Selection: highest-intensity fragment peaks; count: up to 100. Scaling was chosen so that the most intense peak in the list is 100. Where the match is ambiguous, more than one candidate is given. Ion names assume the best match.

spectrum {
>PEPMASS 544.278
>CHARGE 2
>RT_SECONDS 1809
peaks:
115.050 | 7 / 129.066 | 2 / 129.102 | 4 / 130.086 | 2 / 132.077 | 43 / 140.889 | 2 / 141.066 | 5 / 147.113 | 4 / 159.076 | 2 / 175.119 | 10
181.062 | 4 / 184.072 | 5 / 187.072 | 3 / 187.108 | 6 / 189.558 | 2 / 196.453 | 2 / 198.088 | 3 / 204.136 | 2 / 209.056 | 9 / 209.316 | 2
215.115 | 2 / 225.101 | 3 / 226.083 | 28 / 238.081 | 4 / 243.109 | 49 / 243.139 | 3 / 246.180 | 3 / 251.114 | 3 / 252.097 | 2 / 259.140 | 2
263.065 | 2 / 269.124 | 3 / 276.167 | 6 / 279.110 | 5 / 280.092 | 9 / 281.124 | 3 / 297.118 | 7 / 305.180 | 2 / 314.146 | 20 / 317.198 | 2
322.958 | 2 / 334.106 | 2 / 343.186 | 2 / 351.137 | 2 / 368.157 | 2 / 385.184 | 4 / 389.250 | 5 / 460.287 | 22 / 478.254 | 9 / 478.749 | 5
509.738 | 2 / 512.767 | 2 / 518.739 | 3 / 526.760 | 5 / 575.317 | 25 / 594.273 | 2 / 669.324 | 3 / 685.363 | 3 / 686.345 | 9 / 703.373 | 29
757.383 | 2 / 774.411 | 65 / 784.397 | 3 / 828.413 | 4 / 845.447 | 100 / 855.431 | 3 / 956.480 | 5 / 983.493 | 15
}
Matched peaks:
ion	m/z
y1	175.119
y2	276.167
y3	389.250
y4	460.287
y5	575.317
y6	703.373
y7	774.411
y8	845.447
b2	243.109
b3	314.146
b4	385.184
y2-NH3	259.140
y6-H2O	685.363
y6-NH3	686.345
y6-H2O++	343.186
y7-NH3	757.383
y9-NH3	956.480
y9-H2O++	478.254
b2-H2O	225.101
b2-NH3	226.083
b3-NH3	297.118
b4-NH3	368.157
a2	215.115
int DA-CO	159.076
int DA	187.072
Hits:
1. NQAAQDALTR (almost certain, 99%)
Theoretical neutral mass: 1086.5418 Da; Explained intensity: 68%

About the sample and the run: Species listed for the study: Ramazzottius varieornatus and Hypsibius exemplaris. Conditions of this sample: material: storage cells; treatment: starved 48 h. The enzyme used for digestion was trypsin. How were the spectra acquired? On Orbitrap Exploris 480, using HCD.